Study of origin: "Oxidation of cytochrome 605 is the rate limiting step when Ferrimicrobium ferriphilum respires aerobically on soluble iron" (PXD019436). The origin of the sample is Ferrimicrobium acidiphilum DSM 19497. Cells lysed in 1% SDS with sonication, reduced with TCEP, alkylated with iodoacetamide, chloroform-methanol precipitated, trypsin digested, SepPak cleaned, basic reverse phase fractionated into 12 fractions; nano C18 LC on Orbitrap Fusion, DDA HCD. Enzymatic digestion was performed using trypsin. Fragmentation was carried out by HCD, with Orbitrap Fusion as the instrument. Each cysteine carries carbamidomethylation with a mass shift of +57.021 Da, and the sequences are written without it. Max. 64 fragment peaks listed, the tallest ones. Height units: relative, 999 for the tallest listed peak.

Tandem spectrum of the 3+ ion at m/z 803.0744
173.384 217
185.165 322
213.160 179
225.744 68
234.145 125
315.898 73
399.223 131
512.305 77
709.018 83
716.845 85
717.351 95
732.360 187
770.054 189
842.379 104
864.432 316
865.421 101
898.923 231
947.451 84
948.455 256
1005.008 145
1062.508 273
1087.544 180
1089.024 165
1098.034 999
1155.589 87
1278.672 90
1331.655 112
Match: VIADLVLNHTSDQHPWFAESK (confidence 0.90)
Modified residues: none
Error: +1.9 ppm
Source protein: maltose alpha-D-glucosyltransferase (treS, A0A0D8FYM6)
Position in protein: 107-127
Organism: Ferrimicrobium acidiphilum
Neutral mass: 2406.201 Da
Residues the ladder does not order: N8-D12, Q13-H14, P15-E19, S20-K21
Fragment ions: a2 at 185.165; b2 at 213.160; y2 at 234.145; b4 at 399.223; b5 at 512.305; y19(3+) at 732.360; y20(3+) at 770.054; y14(2+) at 842.379; y7 at 864.432; y15(2+) at 898.923; y16(2+) at 948.455; y17(2+) at 1005.008; y18(2+) at 1062.508; b19(2+) at 1087.544; y19-H2O(2+) at 1089.024; y19(2+) at 1098.034; b12 at 1278.672